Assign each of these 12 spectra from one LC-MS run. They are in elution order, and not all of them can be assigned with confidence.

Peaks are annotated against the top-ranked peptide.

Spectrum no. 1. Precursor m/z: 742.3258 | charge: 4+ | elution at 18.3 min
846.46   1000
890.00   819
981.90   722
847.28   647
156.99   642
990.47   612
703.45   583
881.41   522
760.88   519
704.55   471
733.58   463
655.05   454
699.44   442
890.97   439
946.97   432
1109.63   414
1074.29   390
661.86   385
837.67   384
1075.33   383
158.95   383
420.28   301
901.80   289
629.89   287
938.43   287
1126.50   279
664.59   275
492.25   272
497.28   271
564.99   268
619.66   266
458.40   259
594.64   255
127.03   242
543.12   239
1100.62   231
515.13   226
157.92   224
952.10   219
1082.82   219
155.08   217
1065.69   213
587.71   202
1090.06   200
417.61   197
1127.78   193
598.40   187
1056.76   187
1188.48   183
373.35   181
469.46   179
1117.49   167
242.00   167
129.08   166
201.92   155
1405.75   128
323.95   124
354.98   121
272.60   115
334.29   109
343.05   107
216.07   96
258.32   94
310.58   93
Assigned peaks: 420.28 is y3 +SWK; 1405.75 is y12; 760.88 is y13(2+) +N[Deamidated]; 846.46 is y15(2+) +GN; 890.00 is y16(2+) +S; 946.97 is y17(2+) +N; 990.47 is y18(2+) +S; 1082.82 is y20(2+) +GQ; 1126.50 is y21(2+) +S; 155.08 is b2 +GP; 242.00 is b3 +S; 515.13 is b6 +GTD; 258.32 is b6(2+); 1188.48 is b13; 129.08 is y1-H2O; 1117.49 is y21-H2O(2+); 497.28 is b6-H2O; 598.40 is b7-H2O; 127.03 is a2; 703.45 is y19(3+) or y12(2+); 1074.29 is b23(2+) or b12; 158.95 is Imm-W
Top candidate: GPSGTDTVSGQSNSGNN[Deamidated]GNNGKDREDSWK
Match probability: 0.85
Alternative assignments: GPSGTDTVSGQSNSGNNGNN[Deamidated]GKDREDSWK 0.10
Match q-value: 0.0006 | Neutral mass: 2965.274 Da

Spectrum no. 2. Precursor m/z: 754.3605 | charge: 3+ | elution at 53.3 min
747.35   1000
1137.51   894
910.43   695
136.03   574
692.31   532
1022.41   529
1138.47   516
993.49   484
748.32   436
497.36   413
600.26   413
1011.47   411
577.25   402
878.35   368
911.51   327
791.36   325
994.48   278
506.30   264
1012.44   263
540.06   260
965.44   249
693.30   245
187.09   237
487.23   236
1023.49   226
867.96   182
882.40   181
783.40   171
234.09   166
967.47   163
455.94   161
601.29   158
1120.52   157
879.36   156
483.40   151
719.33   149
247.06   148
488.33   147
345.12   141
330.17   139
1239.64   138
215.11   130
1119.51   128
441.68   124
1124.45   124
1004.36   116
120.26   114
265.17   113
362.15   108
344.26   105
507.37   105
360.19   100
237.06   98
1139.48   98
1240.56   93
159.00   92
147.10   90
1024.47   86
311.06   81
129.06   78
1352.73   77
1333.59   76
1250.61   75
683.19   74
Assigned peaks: 147.10 is y1 +K; 234.09 is y2 +S; 362.15 is y3 +Q; 577.25 is y5 +SQ; 692.31 is y6 +D; 791.36 is y7 +V; 878.35 is y8 +S; 965.44 is y9 +S; 483.40 is y9(2+); 1022.41 is y10 +G; 1137.51 is y11 +N[Deamidated]; 1250.61 is y12 +L; 487.23 is b4; 600.26 is b5 +L; 747.35 is b6 +F; 910.43 is b7 +Y; 455.94 is b7(2+); 1011.47 is b8 +T; 506.30 is b8(2+); 1124.45 is b9 +L; 1239.64 is b10 +N[Deamidated]; 129.06 is y1-H2O; 344.26 is y3-H2O; 345.12 is y3-NH3; 1119.51 is y11-H2O; 1333.59 is y13-H2O; 993.49 is b8-H2O; 683.19 is b12-H2O(2+); 330.17 is a3; 719.33 is a6; 882.40 is a7; 136.03 is Imm-Y; 601.29 is b5+i; 693.30 is y6+i; 748.32 is b6+i; 879.36 is y8+i; 911.51 is b7+i; 1012.44 is b8+i; 1023.49 is y10+i; 1138.47 is y11+i; 1240.56 is b10+i
Top candidate: NRSELFYTLN[Deamidated]GSSVDSQQSK
Match probability: 0.99
Alternative assignments: none found
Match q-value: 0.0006 | Neutral mass: 2260.060 Da

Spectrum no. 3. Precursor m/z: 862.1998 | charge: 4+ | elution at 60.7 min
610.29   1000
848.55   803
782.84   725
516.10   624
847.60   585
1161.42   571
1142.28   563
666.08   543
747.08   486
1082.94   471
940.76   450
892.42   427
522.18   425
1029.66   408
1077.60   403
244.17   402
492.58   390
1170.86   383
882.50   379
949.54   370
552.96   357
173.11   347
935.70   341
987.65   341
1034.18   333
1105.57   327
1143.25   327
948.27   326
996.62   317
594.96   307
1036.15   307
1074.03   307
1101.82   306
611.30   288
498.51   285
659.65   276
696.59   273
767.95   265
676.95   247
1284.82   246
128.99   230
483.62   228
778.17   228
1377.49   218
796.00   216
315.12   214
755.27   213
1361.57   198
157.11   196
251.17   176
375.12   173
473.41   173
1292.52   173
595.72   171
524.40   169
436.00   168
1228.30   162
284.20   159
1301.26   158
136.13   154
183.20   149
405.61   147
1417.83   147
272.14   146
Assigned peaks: 244.17 is y2 +PK; 315.12 is y3 +A; 610.29 is y6 +PPT; 552.96 is y11(2+); 1161.42 is y12 +G; 1377.49 is y14 +SE; 940.76 is y19(2+); 136.13 is b3(2+) +GRG; 949.54 is b10; 696.59 is b15(2+); 747.08 is b16(2+) +T; 594.96 is b19(3+) +AMS; 948.27 is b20(2+) +I; 666.08 is b21(3+) +T; 1034.18 is b22(2+) +A; 1142.28 is b24(2+) +SE; 1170.86 is b25(2+) +G; 1417.83 is b30(2+); 128.99 is y1-H2O; 1077.60 is b23(2+) or y34(3+); 611.30 is y6+i
Top candidate: GRGASRPPAVSAGLNTAMSITASEGPNSPVPPTAPK at M+2
Match probability: 0.98
Alternative assignments: none found
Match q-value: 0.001 | Neutral mass: 3444.770 Da (M+2 peak)

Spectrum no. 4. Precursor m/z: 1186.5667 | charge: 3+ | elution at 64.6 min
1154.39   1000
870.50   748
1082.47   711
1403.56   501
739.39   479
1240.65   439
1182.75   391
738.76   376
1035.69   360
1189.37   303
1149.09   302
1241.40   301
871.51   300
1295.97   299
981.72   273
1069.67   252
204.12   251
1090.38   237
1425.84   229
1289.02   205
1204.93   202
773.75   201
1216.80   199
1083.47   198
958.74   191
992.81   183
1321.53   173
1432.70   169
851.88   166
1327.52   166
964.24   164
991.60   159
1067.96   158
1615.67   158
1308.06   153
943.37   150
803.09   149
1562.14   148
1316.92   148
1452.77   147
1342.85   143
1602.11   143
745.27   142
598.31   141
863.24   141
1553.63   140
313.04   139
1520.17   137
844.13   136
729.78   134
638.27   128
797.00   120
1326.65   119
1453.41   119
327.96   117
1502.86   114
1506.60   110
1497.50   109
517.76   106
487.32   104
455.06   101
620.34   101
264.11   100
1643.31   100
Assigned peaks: 487.32 is y5; 870.50 is y10; 1082.47 is y12 +PD; 1035.69 is y21(2+); 1240.65 is y25(2+); 1502.86 is y30(2+); 1553.63 is y31(2+) +T; 1602.11 is y32(2+) +P; 981.72 is b10; 745.27 is b15(2+); 1090.38 is b21(2+); 1189.37 is b23(2+) +PT; 1342.85 is b14-H2O; 844.13 is b17-H3PO4(2+); 992.81 is b20-H3PO4(2+); 1295.97 is b26-H3PO4(2+); 1643.31 is b35-H3PO4(2+); 773.75 is y9 or y17-H2O(2+); 1403.56 is y29-H3PO4(2+) or y28(2+); 1154.39 is precursor-H3PO4(3+); 871.51 is y10+i; 1083.47 is y12+i
Top candidate: NGPSPTTPQTPGPQKES[Phospho]PLSPPTVPDPGGATPGSAR
Match probability: 0.60
Alternative assignments: NGPSPTTPQTPGPQKESPLS[Phospho]PPTVPDPGGATPGSAR 0.20
Neutral mass: 3556.678 Da

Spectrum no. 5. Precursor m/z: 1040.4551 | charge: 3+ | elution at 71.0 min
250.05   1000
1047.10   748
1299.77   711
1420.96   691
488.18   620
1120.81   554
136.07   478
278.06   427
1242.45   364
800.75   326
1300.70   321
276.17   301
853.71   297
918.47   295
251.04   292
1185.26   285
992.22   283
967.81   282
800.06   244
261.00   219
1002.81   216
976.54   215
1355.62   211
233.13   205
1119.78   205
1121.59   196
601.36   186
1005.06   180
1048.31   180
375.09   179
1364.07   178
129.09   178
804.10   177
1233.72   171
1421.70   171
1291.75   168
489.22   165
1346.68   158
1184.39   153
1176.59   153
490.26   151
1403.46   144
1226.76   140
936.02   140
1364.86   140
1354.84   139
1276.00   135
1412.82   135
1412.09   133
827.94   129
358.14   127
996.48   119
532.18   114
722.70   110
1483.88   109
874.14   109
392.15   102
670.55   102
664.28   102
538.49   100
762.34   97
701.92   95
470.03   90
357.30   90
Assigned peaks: 276.17 is y2 +EK; 488.18 is y4 +PD; 601.36 is y5 +L; 918.47 is y8 +LTC; 1120.81 is y21(2+); 1185.26 is y22(2+) +Q; 1242.45 is y23(2+) +D; 1299.77 is y24(2+) +D; 1364.07 is y25(2+) +Q; 1420.96 is y26(2+) +N; 278.06 is b2 +NY; 392.15 is b3 +N; 129.09 is y1-H2O; 1233.72 is y23-H2O(2+); 375.09 is b3-NH3; 250.05 is a2; 136.07 is Imm-Y; 489.22 is y4+i
Top candidate: NYNQDDQFSAVEVGEEKCGSLTCLPDEK at M+1
Match probability: 0.45
Alternative assignments: NYNQ[Deamidated]DDQFSAVEVGEEKCGSLTCLPDEK 0.25; NYN[Deamidated]QDDQFSAVEVGEEKCGSLTCLPDEK 0.05; NYNQDDQ[Deamidated]FSAVEVGEEKCGSLTCLPDEK 0.05
Neutral mass: 3118.343 Da (M+1 peak)

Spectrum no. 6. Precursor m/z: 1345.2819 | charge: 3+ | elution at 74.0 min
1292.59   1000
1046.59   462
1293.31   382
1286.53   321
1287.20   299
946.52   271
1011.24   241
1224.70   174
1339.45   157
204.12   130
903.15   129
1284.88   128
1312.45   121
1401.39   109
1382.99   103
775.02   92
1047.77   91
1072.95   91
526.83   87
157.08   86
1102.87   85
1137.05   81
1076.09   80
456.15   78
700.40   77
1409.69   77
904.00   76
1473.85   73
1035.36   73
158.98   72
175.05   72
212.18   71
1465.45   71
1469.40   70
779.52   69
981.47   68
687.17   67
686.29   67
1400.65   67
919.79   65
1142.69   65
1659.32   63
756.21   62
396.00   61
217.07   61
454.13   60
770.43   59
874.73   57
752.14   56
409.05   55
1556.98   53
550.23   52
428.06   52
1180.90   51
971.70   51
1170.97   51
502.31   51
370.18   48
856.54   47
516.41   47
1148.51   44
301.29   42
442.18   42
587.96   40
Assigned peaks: 175.05 is y1 +R; 502.31 is y4 +TLL; 516.41 is y9(2+); 874.73 is y15(2+); 903.15 is y16(2+) +G; 946.52 is y17(2+) +S; 1011.24 is y18(2+) +E; 1046.59 is y19(2+) +A; 1224.70 is y22(2+) +DQI; 1473.85 is y26(2+); 1292.59 is y35(3+); 158.98 is b2 +SA; 428.06 is b5 +PDG; 971.70 is b18(2+); 157.08 is y1-H2O; 1142.69 is y10-H2O; 1286.53 is y35-H2O(3+)
Top candidate: SAPDGGDEETQEQLQDQIAESGSIEEEEKTDNATLLR at M+1
Match probability: 0.90
Alternative assignments: none found
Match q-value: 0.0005 | Neutral mass: 4032.824 Da (M+1 peak)

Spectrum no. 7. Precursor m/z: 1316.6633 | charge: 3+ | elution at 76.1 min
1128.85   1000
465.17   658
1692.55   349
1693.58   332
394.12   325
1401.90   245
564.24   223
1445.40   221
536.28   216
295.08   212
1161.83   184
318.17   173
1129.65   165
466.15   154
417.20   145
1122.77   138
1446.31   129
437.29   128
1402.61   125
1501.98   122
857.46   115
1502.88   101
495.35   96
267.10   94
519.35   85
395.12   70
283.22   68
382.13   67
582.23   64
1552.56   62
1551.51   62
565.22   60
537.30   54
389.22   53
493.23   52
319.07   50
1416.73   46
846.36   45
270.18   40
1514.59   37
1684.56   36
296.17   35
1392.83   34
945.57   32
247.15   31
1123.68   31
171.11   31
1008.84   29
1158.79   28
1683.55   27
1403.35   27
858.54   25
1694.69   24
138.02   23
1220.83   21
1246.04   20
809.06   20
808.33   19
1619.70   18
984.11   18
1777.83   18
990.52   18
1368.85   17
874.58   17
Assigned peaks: 857.46 is y8; 1416.73 is y14; 1158.79 is y24(2+); 1246.04 is y26(2+) +SS; 1401.90 is y29(2+) +PQS; 1445.40 is y30(2+) +S; 1501.98 is y31(2+) +I; 1551.51 is y32(2+) +V; 1692.55 is y35(2+) +PGQ; 1128.85 is y35(3+); 1161.83 is y36(3+) +V; 295.08 is b2 +FF; 394.12 is b3 +V; 465.17 is b4 +A; 564.24 is b5 +V; 846.36 is b8 +PGQ; 945.57 is b9 +V; 1392.83 is y29-H2O(2+); 267.10 is a2; 536.28 is a5; 1122.77 is y35-H2O(3+) or y35-NH3(3+); 395.12 is b3+i; 466.15 is b4+i; 565.22 is b5+i; 858.54 is y8+i
Top candidate: FFVAVPGQVISPQSSSGGADLTADKAGSSAQEPSSQTPLK at M+1
Match probability: 0.90
Alternative assignments: none found
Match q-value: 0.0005 | Neutral mass: 3946.968 Da (M+1 peak)

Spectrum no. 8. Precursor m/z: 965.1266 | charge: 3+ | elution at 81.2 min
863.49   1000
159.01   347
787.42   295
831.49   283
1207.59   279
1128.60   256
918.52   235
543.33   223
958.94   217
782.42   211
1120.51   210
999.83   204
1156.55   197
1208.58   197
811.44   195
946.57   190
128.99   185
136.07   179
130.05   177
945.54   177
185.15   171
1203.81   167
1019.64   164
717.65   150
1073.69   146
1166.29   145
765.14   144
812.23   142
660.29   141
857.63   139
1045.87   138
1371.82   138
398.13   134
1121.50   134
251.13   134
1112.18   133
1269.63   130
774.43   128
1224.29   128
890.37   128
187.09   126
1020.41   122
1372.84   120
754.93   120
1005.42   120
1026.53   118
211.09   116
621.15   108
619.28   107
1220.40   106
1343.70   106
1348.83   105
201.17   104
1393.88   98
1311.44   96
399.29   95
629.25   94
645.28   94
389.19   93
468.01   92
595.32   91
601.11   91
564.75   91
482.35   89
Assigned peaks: 389.19 is y3 +LTR; 543.33 is y5 +PG; 774.43 is y8 +GSS; 831.49 is y9 +G; 918.52 is y10 +S; 1019.64 is y11 +T; 1120.51 is y12 +T; 1207.59 is y13 +S; 754.93 is y16(2+) +DSV; 1311.44 is y25(2+); 619.28 is b5; 782.42 is b6 +Y; 1156.55 is b9 +STW; 1269.63 is b10 +L; 1224.29 is b23(2+); 1128.60 is a9 or y22-H2O(2+); 958.94 is precursor-H2O(3+); 136.07 is Imm-Y; 159.01 is Imm-W; 1121.50 is y12+i; 1208.58 is y13+i
Top candidate: RDSFLYSTWLDDSVSTTSGGSSPGLTR at M+1
Match probability: 0.99
Alternative assignments: none found
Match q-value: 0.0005 | Neutral mass: 2892.358 Da (M+1 peak)

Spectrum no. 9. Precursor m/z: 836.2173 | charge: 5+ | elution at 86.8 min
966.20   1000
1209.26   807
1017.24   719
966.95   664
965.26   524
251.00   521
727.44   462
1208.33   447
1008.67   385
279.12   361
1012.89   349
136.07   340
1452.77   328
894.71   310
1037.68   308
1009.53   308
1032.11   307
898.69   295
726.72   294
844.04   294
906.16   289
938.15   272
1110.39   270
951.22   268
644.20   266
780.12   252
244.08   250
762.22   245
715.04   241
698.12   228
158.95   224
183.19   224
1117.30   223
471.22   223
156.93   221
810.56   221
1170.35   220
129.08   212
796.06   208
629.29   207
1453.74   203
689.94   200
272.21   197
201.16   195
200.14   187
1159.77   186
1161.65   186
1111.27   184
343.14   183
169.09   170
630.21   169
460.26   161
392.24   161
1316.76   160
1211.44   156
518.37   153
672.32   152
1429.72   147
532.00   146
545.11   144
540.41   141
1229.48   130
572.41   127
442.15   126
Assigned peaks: 343.14 is y3 +PVK; 471.22 is y4 +K; 1452.77 is y13; 844.04 is y15(2+) +YA; 894.71 is y16(2+) +T; 938.15 is y17(2+) +S; 1017.24 is y19(2+) +TG; 1117.30 is y21(2+) +SI; 1110.39 is y31(3+); 279.12 is b2 +MF; 392.24 is b3 +I; 898.69 is b16(2+); 129.08 is y1-H2O; 251.00 is a2; 136.07 is Imm-Y; 1453.74 is y13+i
Top candidate: MFILDKVEGDTCSLNEFSITGSTYAPIGEVQKDDKPVK at M+2
Match probability: 0.85
Alternative assignments: none found
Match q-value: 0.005 | Neutral mass: 4176.050 Da (M+2 peak)

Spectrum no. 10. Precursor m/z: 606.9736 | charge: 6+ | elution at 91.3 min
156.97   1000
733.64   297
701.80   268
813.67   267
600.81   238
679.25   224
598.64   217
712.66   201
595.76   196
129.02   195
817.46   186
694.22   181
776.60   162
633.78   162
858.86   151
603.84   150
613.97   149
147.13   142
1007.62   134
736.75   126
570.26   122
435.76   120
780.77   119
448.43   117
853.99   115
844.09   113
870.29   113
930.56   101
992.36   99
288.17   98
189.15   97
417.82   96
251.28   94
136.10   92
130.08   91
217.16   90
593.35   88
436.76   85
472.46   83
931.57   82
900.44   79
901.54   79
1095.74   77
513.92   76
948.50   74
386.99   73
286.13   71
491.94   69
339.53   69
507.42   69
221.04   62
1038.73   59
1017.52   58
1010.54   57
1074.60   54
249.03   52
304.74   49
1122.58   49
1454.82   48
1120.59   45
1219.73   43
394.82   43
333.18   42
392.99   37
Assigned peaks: 147.13 is y1 +K; 448.43 is y4 +STL; 733.64 is y7 +GDI; 435.76 is y8(2+) +H; 701.80 is y13(2+); 844.09 is y15(2+) +RE; 900.44 is y16(2+) +I; 1038.73 is y18(2+) +FE; 948.50 is b8; 780.77 is b13(2+); 853.99 is b14(2+) +F; 930.56 is b8-H2O; 217.16 is a2; 600.81 is y16(3+) or y11(2+); 603.84 is precursor-H2O(6+)
Top candidate: MLRTESDDLHTFLFEIRETTESLHGDISTLK at M+2
Match probability: 0.90
Alternative assignments: none found
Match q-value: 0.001 | Neutral mass: 3635.798 Da (M+2 peak)

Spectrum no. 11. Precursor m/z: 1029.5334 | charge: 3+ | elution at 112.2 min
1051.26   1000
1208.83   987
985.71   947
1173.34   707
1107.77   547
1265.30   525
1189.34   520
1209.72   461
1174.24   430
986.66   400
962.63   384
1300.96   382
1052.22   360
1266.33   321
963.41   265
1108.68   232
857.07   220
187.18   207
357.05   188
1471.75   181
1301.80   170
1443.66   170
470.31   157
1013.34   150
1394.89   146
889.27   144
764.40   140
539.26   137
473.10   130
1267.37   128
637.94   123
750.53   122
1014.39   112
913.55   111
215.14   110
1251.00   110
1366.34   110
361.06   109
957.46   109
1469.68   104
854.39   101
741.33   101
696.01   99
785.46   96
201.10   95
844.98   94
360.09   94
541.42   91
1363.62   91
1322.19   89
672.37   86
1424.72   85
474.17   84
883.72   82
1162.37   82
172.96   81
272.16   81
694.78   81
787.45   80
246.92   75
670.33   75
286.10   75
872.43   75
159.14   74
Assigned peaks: 750.53 is y14(2+); 857.07 is y16(2+) +NV; 913.55 is y17(2+) +L; 985.71 is y19(2+) +GS; 1051.26 is y20(2+) +M; 1107.77 is y21(2+) +L; 1173.34 is y22(2+) +M; 1208.83 is y23(2+) +A; 1265.30 is y24(2+) +L; 1300.96 is y25(2+) +A; 1366.34 is y26(2+) +M; 1394.89 is y27(2+) +G; 1443.66 is y28(2+) +P; 962.63 is y28(3+); 201.10 is b2 +EA; 670.33 is b7; 741.33 is b8 +A; 872.43 is b9 +M; 539.26 is b6-H2O; 854.39 is b9-H2O; 957.46 is y18(2+) or a10
Top candidate: EAPGMALAMLMGSLNVTPLGMLSRPVCGIR at M+1
Match probability: 0.98
Alternative assignments: none found
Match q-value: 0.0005 | Neutral mass: 3085.578 Da (M+1 peak)

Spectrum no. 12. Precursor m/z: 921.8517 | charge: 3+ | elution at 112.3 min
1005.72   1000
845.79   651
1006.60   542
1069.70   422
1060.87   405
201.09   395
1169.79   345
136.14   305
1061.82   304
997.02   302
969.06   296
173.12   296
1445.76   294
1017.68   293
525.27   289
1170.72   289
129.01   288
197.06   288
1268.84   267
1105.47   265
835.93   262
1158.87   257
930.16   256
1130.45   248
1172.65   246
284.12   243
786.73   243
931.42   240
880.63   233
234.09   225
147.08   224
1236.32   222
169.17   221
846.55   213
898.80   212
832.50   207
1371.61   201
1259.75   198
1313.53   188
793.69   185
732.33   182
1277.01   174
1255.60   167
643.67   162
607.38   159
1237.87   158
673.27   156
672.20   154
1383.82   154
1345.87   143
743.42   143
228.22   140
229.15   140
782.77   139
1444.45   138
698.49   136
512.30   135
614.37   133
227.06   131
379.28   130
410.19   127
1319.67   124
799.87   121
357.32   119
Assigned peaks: 147.08 is y1 +K; 234.09 is y2 +S; 930.16 is y9; 1130.45 is y11 +LS; 1371.61 is y13 +LQ; 793.69 is y15(2+) +TL; 1005.72 is y19(2+); 1069.70 is y20(2+) +Q; 1169.79 is y22(2+) +SL; 845.79 is y24(3+) +PV; 512.30 is b5; 129.01 is y1-H2O; 931.42 is b9-H2O; 201.09 is a2
Top candidate: DIPVSLQPVLDTLLQLSGPKSPMVSK at M+1
Match probability: 0.99
Alternative assignments: none found
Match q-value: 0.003 | Neutral mass: 2762.533 Da (M+1 peak)

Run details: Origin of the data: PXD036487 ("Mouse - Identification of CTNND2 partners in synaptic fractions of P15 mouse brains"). The sample analysed here came from Mus musculus. Experimental condition: strain: Swiss; material: brain synaptic membrane fraction; time: postnatal day 15. Digest: trypsin. Instrument: Orbitrap Fusion (fragmentation by HCD). Fragment tolerance: 0.5 m/z.